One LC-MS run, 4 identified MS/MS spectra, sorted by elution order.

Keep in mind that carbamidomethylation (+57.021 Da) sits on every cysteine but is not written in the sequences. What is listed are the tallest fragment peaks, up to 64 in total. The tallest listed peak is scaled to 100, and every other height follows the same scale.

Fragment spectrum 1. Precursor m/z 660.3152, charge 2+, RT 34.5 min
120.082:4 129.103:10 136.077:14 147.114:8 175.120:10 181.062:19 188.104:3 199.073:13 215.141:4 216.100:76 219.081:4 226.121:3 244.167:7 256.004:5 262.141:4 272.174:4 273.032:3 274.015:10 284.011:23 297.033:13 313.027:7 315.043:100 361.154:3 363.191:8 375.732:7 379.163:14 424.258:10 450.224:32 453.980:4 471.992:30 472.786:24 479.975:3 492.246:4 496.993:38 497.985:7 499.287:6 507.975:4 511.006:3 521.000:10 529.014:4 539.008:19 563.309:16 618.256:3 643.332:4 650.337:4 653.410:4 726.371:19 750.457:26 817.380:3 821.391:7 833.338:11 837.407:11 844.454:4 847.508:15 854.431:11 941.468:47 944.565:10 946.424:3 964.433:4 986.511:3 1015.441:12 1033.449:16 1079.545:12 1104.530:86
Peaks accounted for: 129.103: y1-H2O, 136.077: Imm-Y, 147.114: y1, 188.104: a2, 199.073: b2-NH3, 216.100: b2, 262.141: y2, 361.154: b3-H2O, 363.191: y3, 379.163: b3, 450.224: y4, 492.246: SQYL internal, 563.309: y5, 726.371: y6, 837.407: y7-NH3, 854.431: y7, 941.468: y8, 1104.530: y9
Assignment: SQYSQYLSTDK 99%
Calculated mass: 1318.6041 Da
Bond coverage: 9 of 10
Source protein: Protein-glutamine gamma-glutamyltransferase 5 (TGM5, O43548)
Organism: Homo sapiens
Measured neutral mass: 1318.616 Da
Order not shown by the fragments: S1-Q2

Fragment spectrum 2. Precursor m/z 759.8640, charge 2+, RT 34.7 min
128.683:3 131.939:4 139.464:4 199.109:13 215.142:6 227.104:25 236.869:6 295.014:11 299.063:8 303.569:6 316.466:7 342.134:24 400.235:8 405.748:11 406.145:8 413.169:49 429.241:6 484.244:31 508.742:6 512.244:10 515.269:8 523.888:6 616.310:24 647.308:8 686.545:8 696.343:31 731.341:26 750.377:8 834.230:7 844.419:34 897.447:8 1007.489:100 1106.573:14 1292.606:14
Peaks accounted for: 199.109: a2, 227.104: b2, 342.134: b3, 400.235: y3, 413.169: b4, 484.244: a5, 512.244: b5, 616.310: y5, 731.341: y6, 844.419: y7, 1007.489: y8, 1106.573: y9, 1292.606: y11
Assignment: PEDAVYLDSEPQR 99%
Calculated mass: 1517.6998 Da
Bond coverage: 8 of 12
Source protein: Protein-glutamine gamma-glutamyltransferase 5 (TGM5, O43548)
Organism: Homo sapiens
Measured neutral mass: 1517.713 Da
Order not shown by the fragments: P1-E2, S9-E10, P11-R13

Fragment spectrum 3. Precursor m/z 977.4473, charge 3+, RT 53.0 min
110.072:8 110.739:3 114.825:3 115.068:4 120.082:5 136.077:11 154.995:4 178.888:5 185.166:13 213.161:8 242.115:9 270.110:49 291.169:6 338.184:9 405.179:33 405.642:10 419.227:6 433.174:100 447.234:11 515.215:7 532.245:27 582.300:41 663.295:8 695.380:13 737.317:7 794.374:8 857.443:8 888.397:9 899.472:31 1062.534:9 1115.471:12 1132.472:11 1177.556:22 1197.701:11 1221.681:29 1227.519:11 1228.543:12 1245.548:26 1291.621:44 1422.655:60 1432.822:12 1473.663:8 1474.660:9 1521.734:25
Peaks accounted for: 120.082: Imm-F, 136.077: Imm-Y, 291.169: y3, 419.227: y4, 582.300: y5, 695.380: y6, 899.472: y8, 1062.534: y9, 1177.556: y10, 1228.543: b10-H2O, 1291.621: y11, 1422.655: y12, 1521.734: y13
Assignment: YLDSEPQRQEYVMNDYGFIYQGSK 90%
Calculated mass: 2929.3229 Da
Bond coverage: 10 of 23
Source protein: Protein-glutamine gamma-glutamyltransferase 5 (TGM5, O43548)
Organism: Homo sapiens
Measured neutral mass: 2929.320 Da
Order not shown by the fragments: Y1-Y11, G17-F18, G22-K24

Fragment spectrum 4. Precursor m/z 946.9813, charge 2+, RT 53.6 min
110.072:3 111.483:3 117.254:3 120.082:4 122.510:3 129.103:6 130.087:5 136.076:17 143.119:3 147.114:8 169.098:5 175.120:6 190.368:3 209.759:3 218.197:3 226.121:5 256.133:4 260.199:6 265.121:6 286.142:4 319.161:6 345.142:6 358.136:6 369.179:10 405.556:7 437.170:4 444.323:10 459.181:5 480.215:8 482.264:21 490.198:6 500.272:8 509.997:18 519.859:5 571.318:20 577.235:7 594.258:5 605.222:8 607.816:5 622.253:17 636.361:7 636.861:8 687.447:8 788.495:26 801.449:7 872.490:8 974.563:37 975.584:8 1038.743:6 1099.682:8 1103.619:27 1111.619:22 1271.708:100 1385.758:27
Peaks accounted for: 129.103: y1-H2O, 130.087: y1-NH3, 136.076: Imm-Y, 147.114: y1, 169.098: PA internal, 260.199: y2, 265.121: b2, 345.142: TDGA internal, 358.136: DGAN internal, 437.170: b4, 444.323: y4, 490.198: b5-H2O, 594.258: a6, 605.222: b6-NH3, 622.253: b6, 636.361: y12^2, 636.861: y12^2 13C, 687.447: y7, 788.495: y8, 974.563: y9, 1103.619: y10, 1271.708: y12, 1385.758: y13
Assignment: YTDGANPAEWTGSVAILK 99%
Calculated mass: 1891.9316 Da
Bond coverage: 11 of 17
Source protein: Protein-glutamine gamma-glutamyltransferase 5 (TGM5, O43548)
Organism: Homo sapiens
Measured neutral mass: 1891.948 Da
Order not shown by the fragments: Y1-T2, D3-G4, P7-A8, G12-V14, A15-I16

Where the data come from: In terms of species, the sample is from Homo sapiens. Note that fragmentation was by HCD.